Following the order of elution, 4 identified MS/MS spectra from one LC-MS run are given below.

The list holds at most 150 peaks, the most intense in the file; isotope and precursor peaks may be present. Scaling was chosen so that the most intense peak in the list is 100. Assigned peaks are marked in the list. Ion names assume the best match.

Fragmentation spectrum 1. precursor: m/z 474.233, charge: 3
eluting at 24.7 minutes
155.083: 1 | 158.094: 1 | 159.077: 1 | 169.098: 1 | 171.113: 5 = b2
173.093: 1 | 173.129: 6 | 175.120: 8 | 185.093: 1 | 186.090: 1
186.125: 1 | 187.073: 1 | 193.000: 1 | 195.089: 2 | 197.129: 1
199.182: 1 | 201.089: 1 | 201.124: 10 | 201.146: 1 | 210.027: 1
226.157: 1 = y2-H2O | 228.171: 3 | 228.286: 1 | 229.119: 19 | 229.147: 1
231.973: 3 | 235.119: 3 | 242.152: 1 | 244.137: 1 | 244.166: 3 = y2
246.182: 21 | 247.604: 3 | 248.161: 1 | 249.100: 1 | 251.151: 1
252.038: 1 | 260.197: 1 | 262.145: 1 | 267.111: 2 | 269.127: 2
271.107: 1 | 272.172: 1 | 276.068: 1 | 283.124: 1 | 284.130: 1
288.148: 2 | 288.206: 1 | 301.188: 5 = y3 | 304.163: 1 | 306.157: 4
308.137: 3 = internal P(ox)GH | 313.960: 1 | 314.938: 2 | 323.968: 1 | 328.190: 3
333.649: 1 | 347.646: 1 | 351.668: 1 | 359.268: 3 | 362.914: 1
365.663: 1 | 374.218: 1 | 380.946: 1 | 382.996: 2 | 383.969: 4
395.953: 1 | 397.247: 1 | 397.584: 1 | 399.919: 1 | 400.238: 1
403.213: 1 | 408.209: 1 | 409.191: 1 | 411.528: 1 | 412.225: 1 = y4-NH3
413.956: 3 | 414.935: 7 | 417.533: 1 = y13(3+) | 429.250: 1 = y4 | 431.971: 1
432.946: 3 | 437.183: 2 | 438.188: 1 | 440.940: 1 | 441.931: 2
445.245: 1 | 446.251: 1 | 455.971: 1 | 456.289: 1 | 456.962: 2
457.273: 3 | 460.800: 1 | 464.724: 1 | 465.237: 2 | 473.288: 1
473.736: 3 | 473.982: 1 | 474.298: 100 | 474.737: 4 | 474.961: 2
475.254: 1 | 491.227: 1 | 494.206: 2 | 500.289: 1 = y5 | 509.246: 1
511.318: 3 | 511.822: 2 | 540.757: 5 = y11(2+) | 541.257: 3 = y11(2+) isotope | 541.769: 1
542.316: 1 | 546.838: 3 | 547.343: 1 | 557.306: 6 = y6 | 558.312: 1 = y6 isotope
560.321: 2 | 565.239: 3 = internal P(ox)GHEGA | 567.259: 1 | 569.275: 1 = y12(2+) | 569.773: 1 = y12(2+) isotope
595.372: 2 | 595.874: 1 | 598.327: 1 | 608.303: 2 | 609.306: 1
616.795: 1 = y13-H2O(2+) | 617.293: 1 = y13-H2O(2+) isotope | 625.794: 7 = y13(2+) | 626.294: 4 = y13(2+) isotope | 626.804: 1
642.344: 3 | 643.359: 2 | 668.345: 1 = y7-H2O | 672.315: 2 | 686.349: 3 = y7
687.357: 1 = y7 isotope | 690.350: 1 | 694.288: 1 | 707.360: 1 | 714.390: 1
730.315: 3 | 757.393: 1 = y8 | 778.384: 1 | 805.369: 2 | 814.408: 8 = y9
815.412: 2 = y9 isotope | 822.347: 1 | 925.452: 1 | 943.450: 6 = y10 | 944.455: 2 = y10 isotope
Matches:
  GLP(ox)GHEGAEGAQGPK: 0.90
Elemental formula: C59H93N19O22

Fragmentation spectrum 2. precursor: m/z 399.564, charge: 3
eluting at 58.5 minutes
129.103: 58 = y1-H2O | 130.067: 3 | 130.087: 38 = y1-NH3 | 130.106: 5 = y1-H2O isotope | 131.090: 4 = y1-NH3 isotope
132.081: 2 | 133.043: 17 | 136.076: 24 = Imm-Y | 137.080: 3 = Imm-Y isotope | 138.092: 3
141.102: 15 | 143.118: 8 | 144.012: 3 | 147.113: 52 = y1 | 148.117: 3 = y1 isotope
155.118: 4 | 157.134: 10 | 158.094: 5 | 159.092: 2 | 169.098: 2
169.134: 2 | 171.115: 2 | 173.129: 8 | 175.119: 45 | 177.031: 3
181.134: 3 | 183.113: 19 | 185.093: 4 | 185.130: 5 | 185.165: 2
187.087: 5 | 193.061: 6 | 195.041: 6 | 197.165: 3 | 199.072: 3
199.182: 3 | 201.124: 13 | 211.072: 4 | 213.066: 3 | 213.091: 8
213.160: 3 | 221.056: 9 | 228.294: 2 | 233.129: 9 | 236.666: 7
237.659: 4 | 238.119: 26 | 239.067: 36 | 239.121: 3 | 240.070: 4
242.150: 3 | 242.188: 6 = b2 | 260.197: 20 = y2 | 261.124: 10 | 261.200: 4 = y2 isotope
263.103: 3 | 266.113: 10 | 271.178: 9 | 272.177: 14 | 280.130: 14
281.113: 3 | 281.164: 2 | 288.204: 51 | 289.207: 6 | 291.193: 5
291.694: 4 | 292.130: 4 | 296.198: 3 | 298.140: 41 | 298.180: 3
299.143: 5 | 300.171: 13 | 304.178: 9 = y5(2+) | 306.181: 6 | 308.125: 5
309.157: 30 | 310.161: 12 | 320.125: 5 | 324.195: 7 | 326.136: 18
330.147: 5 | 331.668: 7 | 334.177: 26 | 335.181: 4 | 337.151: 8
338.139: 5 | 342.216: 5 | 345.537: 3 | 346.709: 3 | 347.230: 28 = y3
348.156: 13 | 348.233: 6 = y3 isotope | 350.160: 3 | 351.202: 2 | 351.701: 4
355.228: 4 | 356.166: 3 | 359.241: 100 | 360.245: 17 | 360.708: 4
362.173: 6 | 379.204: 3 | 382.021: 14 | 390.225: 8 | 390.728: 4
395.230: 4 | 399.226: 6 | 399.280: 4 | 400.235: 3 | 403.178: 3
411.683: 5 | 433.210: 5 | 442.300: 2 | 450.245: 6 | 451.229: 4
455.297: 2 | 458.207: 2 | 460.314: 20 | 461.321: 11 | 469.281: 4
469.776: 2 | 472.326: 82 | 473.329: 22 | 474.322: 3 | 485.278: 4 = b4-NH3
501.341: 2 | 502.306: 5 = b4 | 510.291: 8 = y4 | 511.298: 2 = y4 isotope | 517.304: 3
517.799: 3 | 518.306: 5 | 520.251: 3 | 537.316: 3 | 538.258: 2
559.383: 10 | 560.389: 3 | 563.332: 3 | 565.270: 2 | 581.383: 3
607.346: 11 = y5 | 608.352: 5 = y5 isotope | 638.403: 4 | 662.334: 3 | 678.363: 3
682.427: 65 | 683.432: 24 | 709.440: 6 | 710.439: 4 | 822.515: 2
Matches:
  KLPYSPYSIK at M+1: 0.99
Elemental formula: C58H90N12O15; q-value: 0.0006

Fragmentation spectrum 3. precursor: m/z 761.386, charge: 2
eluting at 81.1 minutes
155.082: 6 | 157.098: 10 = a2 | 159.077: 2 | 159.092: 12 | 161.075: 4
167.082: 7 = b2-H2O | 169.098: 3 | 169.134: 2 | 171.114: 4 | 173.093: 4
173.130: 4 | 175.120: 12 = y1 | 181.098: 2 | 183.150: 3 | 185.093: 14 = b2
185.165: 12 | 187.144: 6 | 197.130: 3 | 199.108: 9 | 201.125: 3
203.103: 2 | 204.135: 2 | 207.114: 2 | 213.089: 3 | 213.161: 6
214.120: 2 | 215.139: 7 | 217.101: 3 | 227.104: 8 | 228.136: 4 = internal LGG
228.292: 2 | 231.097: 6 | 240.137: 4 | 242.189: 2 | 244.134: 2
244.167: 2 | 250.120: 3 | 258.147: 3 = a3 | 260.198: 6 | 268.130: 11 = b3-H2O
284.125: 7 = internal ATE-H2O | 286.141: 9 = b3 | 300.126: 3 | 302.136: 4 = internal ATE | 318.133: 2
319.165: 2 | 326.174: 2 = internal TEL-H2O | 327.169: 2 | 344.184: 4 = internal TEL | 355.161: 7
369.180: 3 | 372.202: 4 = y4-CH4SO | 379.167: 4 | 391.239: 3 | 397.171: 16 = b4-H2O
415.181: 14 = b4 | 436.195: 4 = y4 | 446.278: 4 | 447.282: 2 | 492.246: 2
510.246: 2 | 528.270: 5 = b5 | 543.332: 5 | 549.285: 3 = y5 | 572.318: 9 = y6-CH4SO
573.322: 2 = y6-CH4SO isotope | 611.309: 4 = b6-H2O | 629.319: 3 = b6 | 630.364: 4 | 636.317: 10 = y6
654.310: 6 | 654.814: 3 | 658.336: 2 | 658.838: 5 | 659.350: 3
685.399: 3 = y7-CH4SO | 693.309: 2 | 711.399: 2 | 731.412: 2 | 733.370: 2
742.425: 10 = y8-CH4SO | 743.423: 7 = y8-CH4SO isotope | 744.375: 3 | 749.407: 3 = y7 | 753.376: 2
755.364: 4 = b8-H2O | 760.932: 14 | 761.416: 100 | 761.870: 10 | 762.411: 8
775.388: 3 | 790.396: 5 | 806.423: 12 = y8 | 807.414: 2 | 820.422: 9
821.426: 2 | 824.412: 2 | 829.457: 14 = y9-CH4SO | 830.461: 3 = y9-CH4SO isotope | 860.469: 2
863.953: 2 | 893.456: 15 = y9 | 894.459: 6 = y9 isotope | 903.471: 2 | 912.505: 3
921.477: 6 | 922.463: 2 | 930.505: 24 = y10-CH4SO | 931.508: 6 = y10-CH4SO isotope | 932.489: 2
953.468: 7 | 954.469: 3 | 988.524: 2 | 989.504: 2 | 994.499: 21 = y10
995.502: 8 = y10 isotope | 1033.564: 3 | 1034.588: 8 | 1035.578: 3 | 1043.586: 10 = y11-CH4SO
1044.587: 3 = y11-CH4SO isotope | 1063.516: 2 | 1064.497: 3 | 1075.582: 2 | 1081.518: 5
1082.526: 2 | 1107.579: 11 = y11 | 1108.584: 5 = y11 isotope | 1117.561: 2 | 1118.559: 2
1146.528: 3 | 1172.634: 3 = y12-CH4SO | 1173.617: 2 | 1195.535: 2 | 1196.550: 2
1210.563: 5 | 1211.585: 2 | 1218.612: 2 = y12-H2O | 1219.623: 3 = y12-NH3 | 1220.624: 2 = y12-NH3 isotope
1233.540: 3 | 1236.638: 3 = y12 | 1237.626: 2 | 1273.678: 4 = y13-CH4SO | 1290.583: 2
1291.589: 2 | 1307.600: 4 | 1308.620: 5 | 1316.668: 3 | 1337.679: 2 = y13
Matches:
  (ac)-AATELTSGISLGGM(ox)R: 0.90
Elemental formula: C62H108N18O24S; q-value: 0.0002

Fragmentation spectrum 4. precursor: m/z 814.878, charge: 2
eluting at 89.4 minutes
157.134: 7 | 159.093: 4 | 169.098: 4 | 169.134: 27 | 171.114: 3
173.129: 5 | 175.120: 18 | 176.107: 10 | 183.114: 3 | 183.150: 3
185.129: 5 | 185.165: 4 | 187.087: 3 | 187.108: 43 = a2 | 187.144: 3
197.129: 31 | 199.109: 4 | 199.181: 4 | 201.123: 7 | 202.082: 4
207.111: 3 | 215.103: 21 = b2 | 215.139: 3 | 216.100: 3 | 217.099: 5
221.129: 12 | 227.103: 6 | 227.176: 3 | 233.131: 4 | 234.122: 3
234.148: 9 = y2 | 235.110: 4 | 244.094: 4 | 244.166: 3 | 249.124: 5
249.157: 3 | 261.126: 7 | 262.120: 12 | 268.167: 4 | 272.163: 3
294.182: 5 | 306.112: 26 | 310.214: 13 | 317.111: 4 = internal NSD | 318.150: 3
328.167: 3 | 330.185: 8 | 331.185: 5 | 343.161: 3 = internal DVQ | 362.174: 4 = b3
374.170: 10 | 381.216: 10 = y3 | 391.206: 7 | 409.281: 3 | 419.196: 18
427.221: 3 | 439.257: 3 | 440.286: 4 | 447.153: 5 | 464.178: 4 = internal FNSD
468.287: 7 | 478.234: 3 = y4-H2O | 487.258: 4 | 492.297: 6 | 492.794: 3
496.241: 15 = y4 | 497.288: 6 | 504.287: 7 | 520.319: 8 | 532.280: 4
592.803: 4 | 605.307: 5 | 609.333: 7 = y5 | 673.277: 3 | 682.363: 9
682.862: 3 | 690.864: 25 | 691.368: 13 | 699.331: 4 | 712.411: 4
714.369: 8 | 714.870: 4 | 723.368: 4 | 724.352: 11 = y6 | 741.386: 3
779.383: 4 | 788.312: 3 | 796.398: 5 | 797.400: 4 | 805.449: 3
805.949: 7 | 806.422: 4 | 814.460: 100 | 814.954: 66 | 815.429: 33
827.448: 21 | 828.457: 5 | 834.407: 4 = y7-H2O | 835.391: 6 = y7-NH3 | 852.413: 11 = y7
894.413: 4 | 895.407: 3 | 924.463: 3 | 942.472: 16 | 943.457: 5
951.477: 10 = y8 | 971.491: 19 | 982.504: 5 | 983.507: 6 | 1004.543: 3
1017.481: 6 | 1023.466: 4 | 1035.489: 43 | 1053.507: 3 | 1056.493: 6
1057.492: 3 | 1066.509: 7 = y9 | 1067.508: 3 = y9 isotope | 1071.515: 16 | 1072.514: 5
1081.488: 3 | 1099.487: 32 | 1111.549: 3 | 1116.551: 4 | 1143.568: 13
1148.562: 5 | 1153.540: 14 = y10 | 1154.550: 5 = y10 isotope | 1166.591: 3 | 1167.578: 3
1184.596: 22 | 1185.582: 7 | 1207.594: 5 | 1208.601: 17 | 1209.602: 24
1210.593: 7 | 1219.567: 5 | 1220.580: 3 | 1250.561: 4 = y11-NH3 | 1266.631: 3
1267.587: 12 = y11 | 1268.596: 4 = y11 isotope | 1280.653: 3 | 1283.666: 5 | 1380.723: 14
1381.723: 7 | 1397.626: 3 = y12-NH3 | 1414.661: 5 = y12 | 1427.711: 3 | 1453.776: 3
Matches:
  DVFNSDVQN(deam)IDFSK: 0.98
Elemental formula: C71H105N17O27; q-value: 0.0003

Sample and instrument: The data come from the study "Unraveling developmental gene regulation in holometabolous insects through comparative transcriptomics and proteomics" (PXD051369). Sample from Bombyx mori. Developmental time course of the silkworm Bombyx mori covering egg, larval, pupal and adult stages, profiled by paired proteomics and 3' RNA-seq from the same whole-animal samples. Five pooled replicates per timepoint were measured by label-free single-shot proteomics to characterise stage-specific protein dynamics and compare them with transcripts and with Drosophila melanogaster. Recorded for this sample: material: whole animal; time: pupa, day 3 post-pupation; stage: pupa. Proteolytic enzyme: trypsin. Instrument: Orbitrap Exploris 480; fragmentation: HCD.